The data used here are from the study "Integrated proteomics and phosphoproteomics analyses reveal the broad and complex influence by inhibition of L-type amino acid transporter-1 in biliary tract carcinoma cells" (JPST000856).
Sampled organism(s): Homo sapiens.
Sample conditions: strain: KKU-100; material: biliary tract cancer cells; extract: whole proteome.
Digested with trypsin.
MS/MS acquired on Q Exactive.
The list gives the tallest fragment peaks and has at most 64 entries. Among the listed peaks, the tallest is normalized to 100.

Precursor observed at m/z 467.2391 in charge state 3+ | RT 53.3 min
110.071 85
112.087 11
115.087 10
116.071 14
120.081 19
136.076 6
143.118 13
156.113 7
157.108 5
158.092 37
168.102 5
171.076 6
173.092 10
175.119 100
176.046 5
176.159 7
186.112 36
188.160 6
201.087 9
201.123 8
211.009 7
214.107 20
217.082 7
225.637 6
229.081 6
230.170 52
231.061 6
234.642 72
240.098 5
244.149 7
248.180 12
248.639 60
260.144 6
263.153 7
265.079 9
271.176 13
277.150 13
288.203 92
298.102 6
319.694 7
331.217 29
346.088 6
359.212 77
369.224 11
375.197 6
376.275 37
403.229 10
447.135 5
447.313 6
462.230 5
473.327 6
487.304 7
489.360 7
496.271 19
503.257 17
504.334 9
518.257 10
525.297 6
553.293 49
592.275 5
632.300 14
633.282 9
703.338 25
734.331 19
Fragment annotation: imm H = 110.071 | imm R-NH3 = 112.087 | y1-H2O+ = 157.108 | y1-NH3+ = 158.092 | y1+ = 175.119 | internal TD = 217.082 | tag ion = 230.170 | internal DD = 231.061 | b2++ = 248.639 | y2-NH3+ = 271.176 | b3++ = 277.150 | y2+ = 288.203 | a1+ = 331.217 | internal DDD = 346.088 | b1+ = 359.212 | y3+ = 403.229 | internal TDDD = 447.135 | b2+ = 496.271 | y4+ = 518.257 | a3+ = 525.297 | b3+ = 553.293 | y5+ = 633.282 | y6+ = 734.331
Peptide call: (+229.16)-EHGITDDDLR
Confidence: 0.99
Modifications: a TMT 6/10/11-plex tag on the N-terminus | Formula: C55[13C]4H95N16[15N]O22 | Theoretical neutral mass: 1398.6942 Da | Precursor error: +0.9 ppm | Matched intensity: 60% | Backbone bonds with an ion: 9 of 9 | Source protein: Terminal uridylyltransferase 4 (TUT4, Q5TAX3) | Protein's organism: Homo sapiens | Precursor neutral mass: 1398.695 Da | Order not shown by the fragments: none